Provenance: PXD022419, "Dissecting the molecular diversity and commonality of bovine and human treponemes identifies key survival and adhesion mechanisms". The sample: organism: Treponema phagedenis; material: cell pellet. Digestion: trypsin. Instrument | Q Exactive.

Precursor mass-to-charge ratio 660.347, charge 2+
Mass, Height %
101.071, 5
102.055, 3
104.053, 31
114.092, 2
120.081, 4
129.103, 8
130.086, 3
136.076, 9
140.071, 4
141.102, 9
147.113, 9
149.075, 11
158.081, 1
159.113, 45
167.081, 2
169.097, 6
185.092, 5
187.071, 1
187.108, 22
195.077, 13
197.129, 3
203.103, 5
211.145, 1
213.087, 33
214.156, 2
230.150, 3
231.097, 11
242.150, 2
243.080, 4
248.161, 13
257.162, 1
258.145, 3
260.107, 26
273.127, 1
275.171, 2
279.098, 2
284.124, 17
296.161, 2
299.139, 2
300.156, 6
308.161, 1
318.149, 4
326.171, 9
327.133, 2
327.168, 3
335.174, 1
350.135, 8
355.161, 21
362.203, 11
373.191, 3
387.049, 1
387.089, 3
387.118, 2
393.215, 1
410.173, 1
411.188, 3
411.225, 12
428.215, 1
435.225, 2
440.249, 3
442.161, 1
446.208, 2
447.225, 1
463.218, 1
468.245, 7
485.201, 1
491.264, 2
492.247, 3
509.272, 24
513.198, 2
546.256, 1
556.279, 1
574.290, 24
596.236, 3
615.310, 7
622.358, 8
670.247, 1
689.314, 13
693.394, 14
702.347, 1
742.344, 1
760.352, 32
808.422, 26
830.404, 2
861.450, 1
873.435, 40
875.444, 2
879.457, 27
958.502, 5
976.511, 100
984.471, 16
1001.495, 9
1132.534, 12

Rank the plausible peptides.
- ETLPADAIFSQK (very strong, 99%)

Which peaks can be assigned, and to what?
976.51 is y9; 213.09 is b2-H2O; 879.46 is y8; 808.42 is y7; 509.27 is y4; 355.16 is int PADA; 284.12 is int PAD; 693.39 is y6; 362.20 is y3; 231.10 is b2; 326.17 is b3-H2O; 147.11 is y1; 129.10 is y1-H2O; 622.36 is y5; 468.25 is int PADAI; 615.31 is int PADAIF; 300.16 is int DAI; 203.10 is a2; 101.07 is immonium Q; 120.08 is immonium F; 492.25 is y4-NH3; 130.09 is y1-NH3; 258.15 is y2-NH3; 102.06 is a1; 275.17 is y2; 491.26 is y4-H2O; 861.45 is y8-H2O; 257.16 is y2-H2O; 447.23 is int DAIF
Likely co-fragmented peptide: SVMQIADYYTK/2 at m/z 659.82, with 187.11 is b2; 248.16 is y2; 318.15 is b3; 411.23 is y3; 446.21 is b4; 574.29 is y4; 689.31 is y5; 760.35 is y6; 873.44 is y7; 1001.50 is y8; 1132.53 is y9